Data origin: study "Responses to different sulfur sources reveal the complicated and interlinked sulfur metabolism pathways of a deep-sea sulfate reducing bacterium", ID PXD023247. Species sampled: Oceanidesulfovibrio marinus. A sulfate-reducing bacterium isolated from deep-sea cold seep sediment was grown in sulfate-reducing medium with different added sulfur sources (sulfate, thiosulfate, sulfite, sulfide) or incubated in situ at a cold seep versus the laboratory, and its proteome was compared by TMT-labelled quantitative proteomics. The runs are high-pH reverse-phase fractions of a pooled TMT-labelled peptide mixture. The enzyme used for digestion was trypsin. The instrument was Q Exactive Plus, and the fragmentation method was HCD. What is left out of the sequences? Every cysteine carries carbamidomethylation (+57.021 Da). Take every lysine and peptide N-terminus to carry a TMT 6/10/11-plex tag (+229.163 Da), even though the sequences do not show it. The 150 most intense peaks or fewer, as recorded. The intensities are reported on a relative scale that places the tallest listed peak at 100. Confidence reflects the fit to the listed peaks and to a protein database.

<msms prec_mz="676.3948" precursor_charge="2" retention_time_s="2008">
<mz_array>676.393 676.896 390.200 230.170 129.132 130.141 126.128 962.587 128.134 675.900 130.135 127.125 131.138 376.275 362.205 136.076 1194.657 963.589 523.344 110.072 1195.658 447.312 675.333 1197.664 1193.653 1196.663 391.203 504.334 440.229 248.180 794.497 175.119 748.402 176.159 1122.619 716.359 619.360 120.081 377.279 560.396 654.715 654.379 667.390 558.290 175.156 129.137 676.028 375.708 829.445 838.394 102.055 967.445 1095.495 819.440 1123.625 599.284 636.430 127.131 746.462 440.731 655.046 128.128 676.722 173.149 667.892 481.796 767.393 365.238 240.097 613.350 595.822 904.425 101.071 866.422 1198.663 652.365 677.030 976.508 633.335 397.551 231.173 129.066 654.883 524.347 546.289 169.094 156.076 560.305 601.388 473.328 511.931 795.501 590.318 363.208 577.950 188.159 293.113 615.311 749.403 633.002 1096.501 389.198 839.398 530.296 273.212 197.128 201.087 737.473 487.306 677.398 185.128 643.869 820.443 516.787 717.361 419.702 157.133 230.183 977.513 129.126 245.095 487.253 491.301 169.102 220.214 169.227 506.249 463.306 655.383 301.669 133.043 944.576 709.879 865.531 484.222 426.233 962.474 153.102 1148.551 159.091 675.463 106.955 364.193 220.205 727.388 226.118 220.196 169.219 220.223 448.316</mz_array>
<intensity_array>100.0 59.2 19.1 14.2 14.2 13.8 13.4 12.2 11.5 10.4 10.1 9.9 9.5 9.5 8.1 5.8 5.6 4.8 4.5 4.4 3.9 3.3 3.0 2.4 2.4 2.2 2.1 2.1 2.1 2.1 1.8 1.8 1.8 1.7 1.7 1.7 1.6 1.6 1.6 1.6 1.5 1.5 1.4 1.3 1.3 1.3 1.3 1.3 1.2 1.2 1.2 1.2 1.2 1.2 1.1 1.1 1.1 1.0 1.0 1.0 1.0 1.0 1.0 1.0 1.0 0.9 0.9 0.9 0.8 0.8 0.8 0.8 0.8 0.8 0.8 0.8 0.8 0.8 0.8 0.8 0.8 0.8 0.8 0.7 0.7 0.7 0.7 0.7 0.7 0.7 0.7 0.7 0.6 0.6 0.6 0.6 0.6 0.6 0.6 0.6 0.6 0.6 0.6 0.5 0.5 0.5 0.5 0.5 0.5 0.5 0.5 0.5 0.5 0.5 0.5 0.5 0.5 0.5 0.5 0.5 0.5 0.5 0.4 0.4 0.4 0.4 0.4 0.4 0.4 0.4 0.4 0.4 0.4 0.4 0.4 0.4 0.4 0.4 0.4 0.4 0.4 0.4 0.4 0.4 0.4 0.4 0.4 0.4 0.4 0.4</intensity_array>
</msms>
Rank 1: CPAGTIFK [0.99]
Modified residues: only the fixed ones; Chemical formula: C56[13C]8H104N12[15N]2O15S; Monoisotopic mass: 1350.7735 Da; Mass error: +1.1 ppm; Intensity explained: 75%; Bond coverage: 7 of 7; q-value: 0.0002; From protein: Uncharacterized protein (DQK91_14245, A0A6P1ZEN1); Residues: 48-55; Protein's organism: Oceanidesulfovibrio marinus; Precursor neutral mass: 1350.775 Da
Identified fragments: 101.071 internal AG-CO, 120.081 imm(F), 126.128 reporter, 127.125 reporter, 127.131 reporter, 128.128 reporter, 128.134 reporter, 129.066 internal AG, 129.126 reporter, 129.132 reporter, 129.137 reporter, 130.135 reporter, 130.141 reporter, 131.138 reporter, 133.043 imm(C(cam)), 226.118 internal PAG, 230.170 tag ion, 231.173 tag ion isotope, 362.205 a1, 363.208 a1 isotope, 376.275 y1, 377.279 y1 isotope, 390.200 b1, 391.203 b1 isotope, 481.796 y7++, 487.253 b2, 523.344 y2, 524.347 y2 isotope, 530.296 a3, 558.290 b3, 615.311 b4, 636.430 y3, 667.390 prec-H2O++, 667.892 prec-H2O++ isotope, 676.393 prec++, 676.896 prec++ isotope, 677.398 prec++ 2nd isotope, 716.359 b5, 717.361 b5 isotope, 737.473 y4, 794.497 y5, 795.501 y5 isotope, 829.445 b6, 865.531 y6, 944.576 y7-H2O, 962.587 y7, 963.589 y7 isotope, 976.508 b7, 977.513 b7 isotope
Probable co-eluting peptide: GMQEYEQLAEDQK, 3+, precursor 676.34. Ions: 504.334 y2, 546.289 b3, 619.360 y3, 675.333 b4, 748.402 y4, 819.440 y5, 838.394 b5, 1095.495 b7